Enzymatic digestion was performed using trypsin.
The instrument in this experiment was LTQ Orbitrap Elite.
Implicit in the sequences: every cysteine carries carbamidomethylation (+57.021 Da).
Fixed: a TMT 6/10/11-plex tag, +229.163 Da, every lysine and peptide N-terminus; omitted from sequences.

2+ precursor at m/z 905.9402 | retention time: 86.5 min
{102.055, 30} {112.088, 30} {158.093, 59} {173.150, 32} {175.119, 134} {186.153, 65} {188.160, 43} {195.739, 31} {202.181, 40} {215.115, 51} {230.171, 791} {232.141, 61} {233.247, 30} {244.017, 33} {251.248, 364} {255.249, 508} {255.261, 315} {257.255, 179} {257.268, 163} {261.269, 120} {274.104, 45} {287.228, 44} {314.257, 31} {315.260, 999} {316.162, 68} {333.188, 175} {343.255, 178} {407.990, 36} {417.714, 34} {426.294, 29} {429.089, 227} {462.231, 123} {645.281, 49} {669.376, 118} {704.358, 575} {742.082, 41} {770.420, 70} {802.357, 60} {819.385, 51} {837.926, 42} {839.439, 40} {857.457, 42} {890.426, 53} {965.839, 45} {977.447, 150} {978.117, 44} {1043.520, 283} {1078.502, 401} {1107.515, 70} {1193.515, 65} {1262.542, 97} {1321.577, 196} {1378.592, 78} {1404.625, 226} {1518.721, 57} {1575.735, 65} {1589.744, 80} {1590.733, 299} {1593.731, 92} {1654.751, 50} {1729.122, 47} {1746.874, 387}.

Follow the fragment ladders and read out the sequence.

With a charge of 2+, the precursor at m/z 905.9402 amounts to 1809.866 Da as a neutral molecule.

y ladder from the C-terminus, baseline water + proton = 19.018:
y1 175.119: +156.101 = R
y2 232.141: +57.022 = G
y3 333.188: +101.047 = T
y4 462.231: +129.043 = E
y6 704.358: +242.127 = a gap, perhaps E + L/I
y7 819.385: +115.027 = D
y8 890.426: +71.041 = A
y9 977.447: +87.021 = S
y10 1078.502: +101.055 = T
y? 1321.577: +243.075 = a gap, perhaps D + Q, or E + N
MH+ minus the last y ion: 489.30 = a gap, perhaps F + L/I, or L/I + M(+15.99), or P + Y, after taking off the terminal +229.16

Starting from a proton (1.007), the b series reads from the N-terminus:
b1 343.255: +342.248 = L/I with the terminal +229.16
b? 1107.515: +764.260 = unidentified residues

Joining the ladders at b 343.255 and y 1321.577: 147.05 = M(+15.99)

Putting the steps together: LM(+15.99)[243.075]TSAD[242.127]ETGR. This is not a full sequence. L = Leu or Ile.

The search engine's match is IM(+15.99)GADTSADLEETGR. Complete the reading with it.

GAD accounts for the 243.075 gap (calc. 243.086).
LE accounts for the 242.127 gap (calc. 242.127).
The whole peptide comes to 1809.862 Da, against 1809.866 measured.

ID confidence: confident
Fragment assignments: 102.055 -> Imm-E | 112.088 -> Imm-R-NH3 | 158.093 -> y1-NH3 | 175.119 -> y1 | 215.115 -> y2-NH3 | 230.171 -> whole tag | 232.141 -> y2 | 274.104 -> int. SAD | 315.260 -> a1 | 316.162 -> y3-NH3 | 333.188 -> y3 | 343.255 -> b1 | 426.294 -> b2-CH4SO | 462.231 -> y4 | 669.376 -> b5-CH4SO | 704.358 -> y6 | 770.420 -> b6-CH4SO | 802.357 -> y7-NH3 | 819.385 -> y7 | 857.457 -> b7-CH4SO | 890.426 -> y8 | 977.447 -> y9 | 1043.520 -> b9-CH4SO | 1078.502 -> y10 | 1107.515 -> b9 | 1321.577 -> y13 | 1404.625 -> y14-CH4SO